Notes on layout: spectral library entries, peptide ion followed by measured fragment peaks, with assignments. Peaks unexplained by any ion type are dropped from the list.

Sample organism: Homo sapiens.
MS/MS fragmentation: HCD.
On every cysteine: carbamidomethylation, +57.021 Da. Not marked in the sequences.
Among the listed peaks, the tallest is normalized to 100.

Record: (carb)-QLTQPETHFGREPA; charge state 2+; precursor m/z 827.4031
144.077|14 = a1,172.072|67 = b1,187.108|11 = y2,197.129|3 = int. LT-18,212.104|2 = int. TQ-18
215.139|4 = int. LT,227.103|3 = int. PE,230.113|7 = int. TQ,285.156|30 = b2,325.187|12 = int. LTQ-18
328.149|4 = int. PET,343.198|5 = int. LTQ,358.210|3 = a3,368.193|15 = b3-18,369.178|9 = b3-17
386.203|12 = b3,457.725|5 = y8^2,465.210|4 = int. PETH,472.254|3 = y4,529.273|17 = y5
561.774|3 = y10-18^2,570.775|21 = y10^2,612.282|3 = int. PETHF,625.798|8 = y11-18^2,626.294|11 = y11-17^2
676.341|18 = y6,813.401|13 = y7,914.448|16 = y8,1043.489|8 = y9,1122.536|4 = y10-18
1123.523|6 = y10-17,1140.543|100 = y10,1251.583|7 = y11-17,1268.604|13 = y11,1369.650|14 = y12
1482.733|5 = y13
How sure: almost certain